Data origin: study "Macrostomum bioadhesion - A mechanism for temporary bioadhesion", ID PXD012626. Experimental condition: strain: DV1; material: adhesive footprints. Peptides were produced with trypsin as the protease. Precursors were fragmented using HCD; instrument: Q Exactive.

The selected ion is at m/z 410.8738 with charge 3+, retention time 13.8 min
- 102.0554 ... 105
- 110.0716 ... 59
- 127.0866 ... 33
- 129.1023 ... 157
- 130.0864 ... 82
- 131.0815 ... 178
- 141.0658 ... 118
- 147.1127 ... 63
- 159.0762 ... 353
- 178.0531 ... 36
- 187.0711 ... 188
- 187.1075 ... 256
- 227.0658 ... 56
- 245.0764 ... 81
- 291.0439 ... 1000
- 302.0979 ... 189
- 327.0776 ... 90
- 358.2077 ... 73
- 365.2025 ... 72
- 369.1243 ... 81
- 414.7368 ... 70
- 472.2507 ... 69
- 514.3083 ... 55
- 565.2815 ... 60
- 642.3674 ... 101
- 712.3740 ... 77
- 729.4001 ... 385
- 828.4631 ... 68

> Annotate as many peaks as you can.
147.1127 (y1+), 131.0815 (y2++), 358.2077 (y3+), 514.3083 (y4+), 642.3674 (y5+), 729.4001 (y6+), 365.2025 (y6++), 828.4631 (y7+), 414.7368 (y7++), 472.2507 (y8++), 565.2815 (y10++), 159.0762 (b2+), 129.1023 (y1-H2O+), 130.0864 (y1-NH3+), 712.3740 (y6-NH3+), 141.0658 (b2-H2O+), 187.0711 (internal GE), 187.1075 (internal VS), 227.0658 (internal ED-H2O), 245.0764 (internal ED), 302.0979 (internal GED), 102.0554 (imm. E)

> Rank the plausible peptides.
{"TGEDVSQRPNK": "99%"}

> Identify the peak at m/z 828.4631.
That's y7+ at m/z 828.4631, in other words the last 7 residues (VSQRPNK), charge 1+.

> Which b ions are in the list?
b2.

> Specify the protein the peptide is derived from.
Adhesion protein 1 (A0A411ACX2), residues 3200 to 3210 (shared; other genes: 4).